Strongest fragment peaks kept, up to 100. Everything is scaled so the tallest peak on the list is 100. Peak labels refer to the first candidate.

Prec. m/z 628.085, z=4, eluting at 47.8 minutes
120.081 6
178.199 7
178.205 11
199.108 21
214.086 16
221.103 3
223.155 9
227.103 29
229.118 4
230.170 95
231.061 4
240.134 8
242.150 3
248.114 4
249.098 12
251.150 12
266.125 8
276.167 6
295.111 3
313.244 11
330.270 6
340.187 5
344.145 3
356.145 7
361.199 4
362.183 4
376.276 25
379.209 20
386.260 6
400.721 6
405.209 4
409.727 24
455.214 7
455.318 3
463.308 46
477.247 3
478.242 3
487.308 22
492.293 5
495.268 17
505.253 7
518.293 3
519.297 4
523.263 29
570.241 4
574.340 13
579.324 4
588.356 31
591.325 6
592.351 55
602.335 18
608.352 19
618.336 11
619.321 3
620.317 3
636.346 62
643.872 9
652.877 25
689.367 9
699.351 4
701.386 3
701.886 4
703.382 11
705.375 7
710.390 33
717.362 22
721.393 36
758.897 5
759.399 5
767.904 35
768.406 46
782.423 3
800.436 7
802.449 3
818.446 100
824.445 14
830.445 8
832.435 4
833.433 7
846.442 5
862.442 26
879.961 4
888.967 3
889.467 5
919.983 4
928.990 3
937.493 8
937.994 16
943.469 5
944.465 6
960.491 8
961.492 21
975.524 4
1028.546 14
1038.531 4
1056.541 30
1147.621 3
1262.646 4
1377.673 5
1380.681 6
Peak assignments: y5 = 818.446, intact tag = 230.170, b6 = 636.346, y3 = 592.351, y2 = 463.308, y9++ 13C = 768.406, y4 = 721.393, y9++ = 767.904, y8++ = 710.390, y6++ = 588.356, b5 = 523.263, internal PE = 227.103, b8 = 862.442, y7++ = 652.877, y1 = 376.276, y5++ = 409.727, internal EK(+229.16) = 487.308, internal DDEK(+229.16) = 717.362, internal PE-CO = 199.108, internal IQH = 379.209, a6 = 608.352, internal DEK(+229.16) = 602.335, a5 = 495.268, y12++ 13C = 937.994, y10++ = 824.445, y3-H2O = 574.340, internal HL = 251.150, y4-H2O = 703.382, b6-H2O = 618.336, y7-H2O++ = 643.872, y2-H2O++ = 223.155, b3-H2O = 240.134, internal QH = 266.125, y12++ = 937.493, y5-H2O = 800.436, internal PELD = 455.214, internal PEE = 356.145, b5-H2O = 505.253, y5-H2O++ = 400.721, y11++ 13C = 889.467, b13++ = 846.442, y9-H2O++ 13C = 759.399, internal LPE = 340.187, internal IQHL = 492.293, y9-H2O++ = 758.897, internal DD = 231.061, y11-H2O++ = 879.961, y4++ = 361.199, internal PELDD = 570.241, y8-H2O++ 13C = 701.886, b9 = 975.524, internal LD = 229.118, internal HLPE = 477.247, internal LDD = 344.145, b6-NH3 = 619.321, y8-H2O++ = 701.386, internal IQ = 242.150, y11++ = 888.967, internal K(+229.16)P = 455.318
Best candidate: GSIQHLPELDDEK(+229.16)PEESK(+229.16)
Confidence in the match: very strong
Modifications: a TMT 6/10/11-plex tag on K13 and a TMT 6/10/11-plex tag on K18
Molecular formula: C103[13C]8H179N25[15N]2O38
Theoretical neutral mass: 2508.3113 Da
Share of listed intensity explained: 79%
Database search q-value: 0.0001
Protein: Fetuin-B (Fetub, Q9QXC1)
Order not fixed by the main ion series: G1-H5

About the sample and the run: The biological source of the sample is Mus musculus. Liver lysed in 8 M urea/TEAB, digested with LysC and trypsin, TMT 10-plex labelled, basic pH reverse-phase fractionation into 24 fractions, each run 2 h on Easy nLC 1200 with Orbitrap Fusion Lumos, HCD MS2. Digestion: trypsin. How were the spectra acquired? On Orbitrap Fusion Lumos, using HCD.